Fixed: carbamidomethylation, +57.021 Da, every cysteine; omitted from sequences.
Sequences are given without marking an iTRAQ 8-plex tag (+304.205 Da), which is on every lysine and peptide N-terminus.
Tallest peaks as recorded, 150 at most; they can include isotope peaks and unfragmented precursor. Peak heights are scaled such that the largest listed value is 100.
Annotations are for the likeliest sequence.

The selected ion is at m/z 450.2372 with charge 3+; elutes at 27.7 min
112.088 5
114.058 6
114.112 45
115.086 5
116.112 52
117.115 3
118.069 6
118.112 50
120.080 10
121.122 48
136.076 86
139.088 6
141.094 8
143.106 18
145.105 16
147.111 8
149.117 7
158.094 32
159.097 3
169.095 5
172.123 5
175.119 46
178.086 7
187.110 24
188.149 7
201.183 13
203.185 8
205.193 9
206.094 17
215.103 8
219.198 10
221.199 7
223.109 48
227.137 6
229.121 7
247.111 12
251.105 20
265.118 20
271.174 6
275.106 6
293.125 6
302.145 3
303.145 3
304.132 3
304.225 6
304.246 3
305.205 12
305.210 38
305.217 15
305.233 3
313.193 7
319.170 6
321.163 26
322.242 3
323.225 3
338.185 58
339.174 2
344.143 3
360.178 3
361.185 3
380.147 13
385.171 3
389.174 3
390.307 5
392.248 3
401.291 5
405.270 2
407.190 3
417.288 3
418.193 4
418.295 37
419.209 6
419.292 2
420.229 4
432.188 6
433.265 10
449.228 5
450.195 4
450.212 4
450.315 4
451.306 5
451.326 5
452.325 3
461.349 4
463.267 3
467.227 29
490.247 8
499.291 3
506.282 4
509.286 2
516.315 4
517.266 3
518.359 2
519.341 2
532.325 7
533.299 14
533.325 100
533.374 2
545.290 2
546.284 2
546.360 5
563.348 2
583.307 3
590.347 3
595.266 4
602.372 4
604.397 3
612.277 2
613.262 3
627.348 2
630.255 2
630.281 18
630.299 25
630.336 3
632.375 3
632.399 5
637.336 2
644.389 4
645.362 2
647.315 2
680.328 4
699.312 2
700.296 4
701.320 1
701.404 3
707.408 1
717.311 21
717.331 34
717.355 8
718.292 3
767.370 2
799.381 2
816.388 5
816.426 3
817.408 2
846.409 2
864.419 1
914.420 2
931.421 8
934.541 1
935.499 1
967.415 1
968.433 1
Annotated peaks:
m/z 112.088: immonium R-NH3
m/z 114.112: reporter ion
m/z 116.112: reporter ion
m/z 117.115: reporter ion
m/z 118.112: reporter ion
m/z 121.122: reporter ion
m/z 136.076: immonium Y
m/z 158.094: y1-NH3
m/z 159.097: y1-NH3 iso1
m/z 169.095: int. VS-H2O
m/z 175.119: y1
m/z 187.110: int. VS
m/z 215.103: int. DV
m/z 223.109: int. SY-CO
m/z 251.105: int. SY
m/z 305.210: whole tag
m/z 338.185: y2
m/z 380.147: int. SYE
m/z 390.307: a1
m/z 418.295: b1
m/z 467.227: y3
m/z 533.325: b2
m/z 604.397: a3
m/z 612.277: y4-H2O
m/z 613.262: y4-NH3
m/z 630.281: y4
m/z 632.399: b3
m/z 699.312: y5-H2O
m/z 700.296: y5-NH3
m/z 701.404: b4-H2O
m/z 717.311: y5
m/z 816.388: y6
m/z 931.421: y7
Match: IDVSYEYR 99%
Mods: only the fixed ones; Calculated mass: 1347.6977 Da; Precursor error: -5.9 ppm; Intensity explained: 58%; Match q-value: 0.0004; Protein: Raftlin, lipid raft linker 1 (RFTN1, A0ABI7YLI6); Residues: 62-69; Protein's organism: Felis catus

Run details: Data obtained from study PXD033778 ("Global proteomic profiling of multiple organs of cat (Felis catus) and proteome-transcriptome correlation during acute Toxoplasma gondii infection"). The sample comes from Felis catus. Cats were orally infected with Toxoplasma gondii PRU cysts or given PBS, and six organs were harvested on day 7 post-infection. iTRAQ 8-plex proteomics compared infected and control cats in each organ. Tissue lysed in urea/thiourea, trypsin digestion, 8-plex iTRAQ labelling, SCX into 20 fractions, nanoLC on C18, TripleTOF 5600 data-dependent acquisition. Protein cleavage by trypsin. The mass spectrometer used for acquisition was TripleTOF 5600.